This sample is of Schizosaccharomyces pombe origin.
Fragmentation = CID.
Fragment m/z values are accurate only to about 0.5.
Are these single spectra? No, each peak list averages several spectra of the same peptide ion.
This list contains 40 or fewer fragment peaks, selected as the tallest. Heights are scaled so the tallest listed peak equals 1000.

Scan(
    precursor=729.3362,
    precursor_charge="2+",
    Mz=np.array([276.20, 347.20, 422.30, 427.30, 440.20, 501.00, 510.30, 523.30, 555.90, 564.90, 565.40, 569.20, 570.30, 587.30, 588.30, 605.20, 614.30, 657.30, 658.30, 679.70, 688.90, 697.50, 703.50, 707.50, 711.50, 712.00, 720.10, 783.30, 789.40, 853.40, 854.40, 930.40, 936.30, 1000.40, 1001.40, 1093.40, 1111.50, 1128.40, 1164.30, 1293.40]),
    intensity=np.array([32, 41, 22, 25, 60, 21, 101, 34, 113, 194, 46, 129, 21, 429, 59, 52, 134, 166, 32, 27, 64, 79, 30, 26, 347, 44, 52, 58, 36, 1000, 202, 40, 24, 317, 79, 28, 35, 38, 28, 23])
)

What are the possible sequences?
  ETVQM[Oxidation]PVM[Oxidation]YAEK, 99%

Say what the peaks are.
{"y7": 853.40, "b5-H2O": 587.30, "y8": 1000.40, "y7 M+1": 854.40, "y9^2": 564.90, "y5": 657.30, "y10^2": 614.30, "y9-H2O^2": 555.90, "y4": 510.30, "y8 M+1": 1001.40, "b4-H2O": 440.20, "b7-H2O": 783.30, "b5": 605.20, "y3": 347.20, "b8-H2O": 930.40, "y9": 1128.40, "y5 M+1": 658.30, "y2": 276.20, "b9-H2O": 1093.40, "y7^2": 427.30}